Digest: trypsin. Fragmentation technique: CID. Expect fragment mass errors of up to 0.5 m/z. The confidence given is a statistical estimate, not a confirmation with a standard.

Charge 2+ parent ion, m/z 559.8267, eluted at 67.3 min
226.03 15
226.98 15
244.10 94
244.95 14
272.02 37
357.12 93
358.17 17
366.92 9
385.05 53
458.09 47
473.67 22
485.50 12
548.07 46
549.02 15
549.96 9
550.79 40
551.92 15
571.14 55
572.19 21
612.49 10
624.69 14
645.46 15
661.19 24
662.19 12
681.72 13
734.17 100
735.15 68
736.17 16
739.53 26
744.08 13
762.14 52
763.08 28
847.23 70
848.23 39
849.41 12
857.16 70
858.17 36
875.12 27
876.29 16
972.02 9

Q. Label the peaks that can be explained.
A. 734.17 = y6; 244.10 = y2; 357.12 = y3; 847.23 = y7; 571.14 = y5; 385.05 = b4; 762.14 = b7; 458.09 = y4; 548.07 = b5; 550.79 = prec-H2O++; 848.23 = y7 iso1; 272.02 = b3; 763.08 = b7 iso1; 875.12 = b8; 661.19 = b6; 473.67 = y8++; 572.19 = y5 iso1; 358.17 = y3 iso1; 876.29 = b8 iso1; 549.02 = b5 iso1; 226.03 = y2-H2O; 744.08 = b7-H2O; 662.19 = b6 iso1; 366.92 = b4-H2O

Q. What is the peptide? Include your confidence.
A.
1. DGVLYITIPK, strong, 95%

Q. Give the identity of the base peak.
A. m/z 734.17 corresponds to y6, i.e. the last 6 residues (YITIPK), charge 1+.

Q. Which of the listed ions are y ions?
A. y2, y3, y4, y5, y6, y7 and y8.